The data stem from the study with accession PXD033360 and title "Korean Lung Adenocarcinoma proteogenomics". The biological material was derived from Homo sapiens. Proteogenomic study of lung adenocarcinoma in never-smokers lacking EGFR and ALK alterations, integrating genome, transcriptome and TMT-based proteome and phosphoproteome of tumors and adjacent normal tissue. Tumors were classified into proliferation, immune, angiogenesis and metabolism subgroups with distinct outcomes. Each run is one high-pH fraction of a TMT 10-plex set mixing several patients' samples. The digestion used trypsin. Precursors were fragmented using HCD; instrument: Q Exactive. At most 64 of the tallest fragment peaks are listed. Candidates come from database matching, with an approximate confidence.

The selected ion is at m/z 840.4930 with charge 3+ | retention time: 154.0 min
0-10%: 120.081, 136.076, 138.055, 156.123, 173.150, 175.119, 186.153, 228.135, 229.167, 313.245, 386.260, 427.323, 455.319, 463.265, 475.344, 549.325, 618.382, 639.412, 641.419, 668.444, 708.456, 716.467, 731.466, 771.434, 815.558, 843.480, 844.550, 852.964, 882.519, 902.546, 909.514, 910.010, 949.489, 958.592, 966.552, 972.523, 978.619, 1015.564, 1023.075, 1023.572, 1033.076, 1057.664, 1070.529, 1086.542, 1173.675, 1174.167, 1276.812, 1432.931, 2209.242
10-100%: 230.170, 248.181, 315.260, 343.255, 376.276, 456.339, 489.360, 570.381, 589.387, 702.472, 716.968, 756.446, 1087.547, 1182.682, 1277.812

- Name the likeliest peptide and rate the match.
  [+229.1629]-IINADSEDPK[+229.1629]YIINVK[+229.1629] (confident, 99%)

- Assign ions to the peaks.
  716.968 y8++
230.170 intact tag
1087.547 b8
343.255 b1
376.276 y1
315.260 a1
756.446 b5
589.387 y3
456.339 b2
570.381 b3
702.472 y4
475.344 y2
731.466 int(PK[+229.1629]YI)
618.382 int(PK[+229.1629]Y)
978.619 y6
844.550 int(PK[+229.1629]YII)
815.558 y5
882.519 y11++
958.592 int(PK[+229.1629]YIIN)
852.964 b11++
641.419 b4
668.444 y7++
1023.572 y14-H2O++
972.523 b7
136.076 Imm-Y
771.434 b10++
455.319 int(PK[+229.1629])
843.480 b6
910.010 b12++ 13C
708.456 y8-NH3++
1023.075 b14++
909.514 b12++
1432.931 y8
228.135 int(IN)
966.552 y13-H2O++
1070.529 b8-NH3
427.323 int(PK[+229.1629]-CO)

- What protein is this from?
  26S proteasome regulatory subunit 7 (PSMC2, P35998), residues 101 to 116.

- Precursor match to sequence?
  The error is -1.7 ppm, given a calculated m/z of 840.4945.